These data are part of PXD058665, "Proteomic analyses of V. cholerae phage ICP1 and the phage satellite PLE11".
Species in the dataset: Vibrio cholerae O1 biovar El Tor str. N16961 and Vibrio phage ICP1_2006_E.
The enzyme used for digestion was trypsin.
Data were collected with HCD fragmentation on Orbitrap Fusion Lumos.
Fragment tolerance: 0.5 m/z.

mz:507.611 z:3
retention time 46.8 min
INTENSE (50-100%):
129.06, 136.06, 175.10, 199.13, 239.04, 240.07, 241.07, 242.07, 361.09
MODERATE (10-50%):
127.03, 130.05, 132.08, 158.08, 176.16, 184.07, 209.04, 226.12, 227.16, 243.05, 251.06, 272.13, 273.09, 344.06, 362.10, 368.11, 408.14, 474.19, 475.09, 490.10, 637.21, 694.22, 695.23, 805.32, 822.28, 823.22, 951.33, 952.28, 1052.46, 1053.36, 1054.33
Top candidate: LLNKTEQGYIADR
Conf.: very strong, 99%
PTMs: none
Molecular formula: C66H109N19O22
Monoisotopic mass: 1519.7995 Da
Bonds covered: 8 of 12
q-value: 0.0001
Fragment assignments: {"y1": 175.10, "Y immonium": 136.06, "a2": 199.13, "y3": 361.09, "y4": 474.19, "y6": 694.22, "y9": 1052.46, "y1-NH3": 158.08, "y8": 951.33, "y7": 822.28, "y3-NH3": 344.06, "y7-NH3": 805.32, "y5": 637.21, "y3 iso1": 362.10}